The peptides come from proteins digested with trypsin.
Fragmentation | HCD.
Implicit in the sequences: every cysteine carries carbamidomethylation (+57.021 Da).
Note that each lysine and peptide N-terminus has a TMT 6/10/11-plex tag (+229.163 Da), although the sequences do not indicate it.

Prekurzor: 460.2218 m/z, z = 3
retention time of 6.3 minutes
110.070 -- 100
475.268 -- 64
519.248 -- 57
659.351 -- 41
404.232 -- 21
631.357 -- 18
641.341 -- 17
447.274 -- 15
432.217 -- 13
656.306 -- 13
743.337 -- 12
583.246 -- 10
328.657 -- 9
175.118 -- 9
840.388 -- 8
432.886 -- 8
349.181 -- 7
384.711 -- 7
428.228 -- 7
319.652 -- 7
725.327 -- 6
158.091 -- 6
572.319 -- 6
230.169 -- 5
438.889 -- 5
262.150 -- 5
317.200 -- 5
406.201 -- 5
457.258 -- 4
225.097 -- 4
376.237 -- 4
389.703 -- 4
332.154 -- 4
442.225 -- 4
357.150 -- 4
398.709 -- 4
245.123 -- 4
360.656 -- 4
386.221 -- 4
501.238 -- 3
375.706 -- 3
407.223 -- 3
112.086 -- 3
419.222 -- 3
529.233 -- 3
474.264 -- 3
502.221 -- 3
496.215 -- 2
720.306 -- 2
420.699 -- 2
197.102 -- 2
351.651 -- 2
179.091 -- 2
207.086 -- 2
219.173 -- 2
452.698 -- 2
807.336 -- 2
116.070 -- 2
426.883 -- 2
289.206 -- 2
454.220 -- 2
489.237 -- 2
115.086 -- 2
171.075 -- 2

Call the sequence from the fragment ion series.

Converting the precursor at m/z 460.2218 (3+) to neutral mass gives 1377.644 Da.

y ladder as read from the C-terminus, with water plus a proton (19.018) as the base:
y1 175.118: +156.100 = R
y2 262.150: +87.032 = S
y3 349.181: +87.031 = S
y4 496.215: +147.034 = M(+15.99)
y5 583.246: +87.031 = S
y6 720.306: +137.060 = H
y7 807.336: +87.030 = S
Whole peptide (MH+) minus the last y ion: 571.31 = a gap (residues unknown)

b ladder, read from the N-terminal end, beginning with a proton (1.007):
b1 317.200: +316.193 = S with the terminal +229.16
b2 404.232: +87.032 = S
b3 475.268: +71.036 = A
b4 572.319: +97.051 = P
b5 659.351: +87.032 = S

Record: peptide SSAPSHSM(ox)SSR, matched; mass 1377.651 Da, calculated.

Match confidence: 99%
Identified fragments: H immonium (110.070), R-NH3 immonium (112.086), y1-NH3 (158.091), y1 (175.118), SH-CO internal (197.102), SH-H2O internal (207.086), SH internal (225.097), cleaved tag (230.169), y2-NH3 (245.123), y2 (262.150), a1 (289.206), b1 (317.200), y6-CH4SO²⁺ (328.657), y3-NH3 (332.154), y3 (349.181), y6-H2O²⁺ (351.651), y6²⁺ (360.656), a2 (376.237), b2-H2O (386.221), b6-H2O²⁺ (389.703), b6²⁺ (398.709), b2 (404.232), y8-CH4SO²⁺ (420.699), y4-CH4SO (432.217), precursor-CH4SO³⁺ (438.889), b7²⁺ (442.225), a3 (447.274), y8²⁺ (452.698), precursor-H2O³⁺ (454.220), b3-H2O (457.258), b3 (475.268), y4 (496.215), y5-CH4SO (519.248), b4 (572.319), y5 (583.246), a5 (631.357), b5-H2O (641.341), y6-CH4SO (656.306), b5 (659.351), y6 (720.306), y7-CH4SO (743.337), y7 (807.336), y8-CH4SO (840.388)